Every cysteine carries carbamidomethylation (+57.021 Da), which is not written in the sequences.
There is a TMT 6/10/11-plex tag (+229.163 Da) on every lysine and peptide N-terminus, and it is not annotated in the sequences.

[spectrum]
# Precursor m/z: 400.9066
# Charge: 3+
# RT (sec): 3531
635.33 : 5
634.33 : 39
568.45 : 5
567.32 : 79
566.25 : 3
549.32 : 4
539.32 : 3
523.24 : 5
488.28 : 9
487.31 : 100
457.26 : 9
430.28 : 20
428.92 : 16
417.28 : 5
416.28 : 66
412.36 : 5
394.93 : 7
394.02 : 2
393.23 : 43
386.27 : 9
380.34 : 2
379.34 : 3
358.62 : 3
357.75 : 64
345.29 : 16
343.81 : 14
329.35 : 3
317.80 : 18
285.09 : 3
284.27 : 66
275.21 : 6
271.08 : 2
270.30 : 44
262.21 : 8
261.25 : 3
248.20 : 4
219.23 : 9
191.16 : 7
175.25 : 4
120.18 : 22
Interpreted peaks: 175.25 y1, 345.29 y3, 416.28 y4, 487.31 y5, 634.33 y6, 317.80 y6(2+), 386.27 y7(2+), 329.35 b1, 430.28 b2, 567.32 b3, 284.27 b3(2+), 357.75 b4(2+), 393.23 b5(2+), 428.92 b6(2+), 457.26 b7(2+), 412.36 b2-H2O, 549.32 b3-H2O, 539.32 a3, 120.18 imm F, 417.28 y4 isotope, 488.28 y5 isotope, 568.45 b3 isotope, 635.33 y6 isotope
Sequence: VTHFAAGIR
P(correct): 0.99
Chemical formula: C52[13C]4H90N15[15N]O13; Precursor mass error: +0.2 ppm; Intensity explained: 83%; Cleavages seen: 8 of 8; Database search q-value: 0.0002; Measured neutral mass: 1199.698 Da; Residues the ladder does not order: none

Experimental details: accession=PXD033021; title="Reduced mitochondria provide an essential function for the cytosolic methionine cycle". The sample derives from Paratrimastix pyriformis. Recorded for this sample: material: cells; tmt channels: differential centrifugation subcellular fractions (LOPIT). The proteins underwent trypsin digestion. Acquisition details: instrument Orbitrap Fusion, fragmentation CID. The fragment scans are low resolution (about ±0.5 m/z).